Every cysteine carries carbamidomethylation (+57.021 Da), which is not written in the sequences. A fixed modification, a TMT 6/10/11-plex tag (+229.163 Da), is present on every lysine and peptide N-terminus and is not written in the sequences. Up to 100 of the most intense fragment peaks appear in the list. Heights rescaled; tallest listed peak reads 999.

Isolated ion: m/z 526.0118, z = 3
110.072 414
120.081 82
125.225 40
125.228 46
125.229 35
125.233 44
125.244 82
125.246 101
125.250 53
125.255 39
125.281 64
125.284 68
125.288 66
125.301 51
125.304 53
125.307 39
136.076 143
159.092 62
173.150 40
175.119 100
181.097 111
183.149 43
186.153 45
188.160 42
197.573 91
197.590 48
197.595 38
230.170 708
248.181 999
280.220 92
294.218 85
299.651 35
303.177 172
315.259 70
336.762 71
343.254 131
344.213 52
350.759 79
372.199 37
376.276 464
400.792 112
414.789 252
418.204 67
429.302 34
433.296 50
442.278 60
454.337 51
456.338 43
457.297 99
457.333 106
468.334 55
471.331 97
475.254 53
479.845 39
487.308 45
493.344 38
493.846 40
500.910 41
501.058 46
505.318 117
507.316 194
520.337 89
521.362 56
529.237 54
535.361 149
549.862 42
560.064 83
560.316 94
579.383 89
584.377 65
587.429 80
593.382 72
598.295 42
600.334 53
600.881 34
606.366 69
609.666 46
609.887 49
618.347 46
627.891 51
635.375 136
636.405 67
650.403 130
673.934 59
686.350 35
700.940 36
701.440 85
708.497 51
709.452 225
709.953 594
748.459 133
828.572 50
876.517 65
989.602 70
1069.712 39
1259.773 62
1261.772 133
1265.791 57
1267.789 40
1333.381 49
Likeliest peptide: KIQLQMK
Chance of being right: 0.99
Modifications: only the fixed ones; Formula: C63[13C]12H133N14[15N]3O16S; Calculated mass: 1575.0151 Da; Error: -0.9 ppm; Bonds covered: 6 of 6; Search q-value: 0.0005; Source protein: Myosin heavy chain 11 (MYH11, A0A8C5BEQ1)
Fragment ions:
mz,ion
376.28,y1
507.32,y2
635.38,y3
748.46,y4
876.52,y5
989.60,y6
587.43,b1
294.22,b1++
350.76,b2++
828.57,b3
414.79,b3++
471.33,b4++
1069.71,b5
535.36,b5++
600.88,b6++
618.35,y3-NH3
520.34,precursor-NH3+++
230.17,whole tag

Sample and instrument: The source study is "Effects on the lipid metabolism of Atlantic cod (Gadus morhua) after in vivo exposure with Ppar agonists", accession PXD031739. The biological material was derived from Gadus morhua. The sample: material: liver. Digestion was done with trypsin. Run on Q Exactive, fragmented with HCD.